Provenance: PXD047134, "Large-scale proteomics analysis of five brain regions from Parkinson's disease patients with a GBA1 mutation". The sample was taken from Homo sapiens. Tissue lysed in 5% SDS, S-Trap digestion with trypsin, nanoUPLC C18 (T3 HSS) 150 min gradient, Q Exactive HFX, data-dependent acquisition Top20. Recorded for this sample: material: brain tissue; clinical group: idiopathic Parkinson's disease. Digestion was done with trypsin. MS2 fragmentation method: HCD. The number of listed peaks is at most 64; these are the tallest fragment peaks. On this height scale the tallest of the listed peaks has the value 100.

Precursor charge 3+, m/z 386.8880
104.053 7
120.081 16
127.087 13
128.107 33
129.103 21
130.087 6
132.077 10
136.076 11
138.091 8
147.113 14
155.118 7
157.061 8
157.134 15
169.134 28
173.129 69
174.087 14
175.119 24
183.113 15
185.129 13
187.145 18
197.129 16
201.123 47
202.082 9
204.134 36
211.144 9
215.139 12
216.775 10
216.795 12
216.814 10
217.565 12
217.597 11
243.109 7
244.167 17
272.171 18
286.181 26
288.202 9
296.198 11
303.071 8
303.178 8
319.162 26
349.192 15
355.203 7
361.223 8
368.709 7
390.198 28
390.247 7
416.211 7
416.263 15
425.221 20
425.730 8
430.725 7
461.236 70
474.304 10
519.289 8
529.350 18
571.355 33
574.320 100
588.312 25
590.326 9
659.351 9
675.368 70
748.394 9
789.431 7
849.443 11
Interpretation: LPVTGTAESKR, probability 90%
Intensity explained: 10%
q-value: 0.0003
Protein's organism: Homo sapiens
Measured neutral mass: 1157.642 Da
Peak identities: y1 at 175.119, y3 at 390.247, y4 at 519.289, y5 at 590.326, y7 at 748.394, y8 at 849.443, y8^2+ at 425.221, y10^3+ at 349.192, b2 at 211.144